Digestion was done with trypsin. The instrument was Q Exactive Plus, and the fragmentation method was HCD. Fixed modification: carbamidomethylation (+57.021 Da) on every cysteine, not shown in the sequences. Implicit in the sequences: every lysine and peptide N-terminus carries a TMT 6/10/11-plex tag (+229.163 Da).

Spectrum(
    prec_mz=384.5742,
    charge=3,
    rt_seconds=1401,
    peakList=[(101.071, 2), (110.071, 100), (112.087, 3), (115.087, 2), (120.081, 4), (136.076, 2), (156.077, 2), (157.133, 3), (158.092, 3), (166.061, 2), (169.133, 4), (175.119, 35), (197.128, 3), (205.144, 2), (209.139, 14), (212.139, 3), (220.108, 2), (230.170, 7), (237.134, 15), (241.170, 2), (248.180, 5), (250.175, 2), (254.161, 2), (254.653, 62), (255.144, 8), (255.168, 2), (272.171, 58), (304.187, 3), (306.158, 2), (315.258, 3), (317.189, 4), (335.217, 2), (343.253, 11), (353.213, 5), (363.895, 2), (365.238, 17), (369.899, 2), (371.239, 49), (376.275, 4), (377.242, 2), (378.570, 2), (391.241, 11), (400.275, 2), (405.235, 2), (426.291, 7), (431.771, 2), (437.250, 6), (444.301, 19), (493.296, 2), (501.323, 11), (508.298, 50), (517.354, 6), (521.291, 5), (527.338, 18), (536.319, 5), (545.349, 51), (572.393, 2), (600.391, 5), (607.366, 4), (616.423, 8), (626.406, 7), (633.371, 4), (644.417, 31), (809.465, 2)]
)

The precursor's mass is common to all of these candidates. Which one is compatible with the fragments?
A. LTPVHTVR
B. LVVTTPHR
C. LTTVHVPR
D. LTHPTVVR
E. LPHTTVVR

C
The counts of b and y ions that match are 5 for A, 4 for B, 14 for C, 5 for D and 4 for E.

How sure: confident
Labelled peaks:
110.07: imm H
112.09: imm R-NH3
158.09: y1-NH3
169.13: internal VP-CO
175.12: y1
197.13: internal VP
209.14: internal VH-CO
230.17: cleaved tag
237.13: internal VH
254.16: y2-H2O
254.65: y4++
255.14: y2-NH3
272.17: y2
304.19: y5++
315.26: a1
343.25: b1
371.24: y3
378.57: parent-H2O+++
391.24: b5++
405.24: y7++
426.29: b2-H2O
431.77: b6-H2O++
437.25: internal TVHV
444.30: b2
508.30: y4
517.35: a3
527.34: b3-H2O
545.35: b3
607.37: y5
616.42: a4
626.41: b4-H2O
644.42: b4
809.47: y7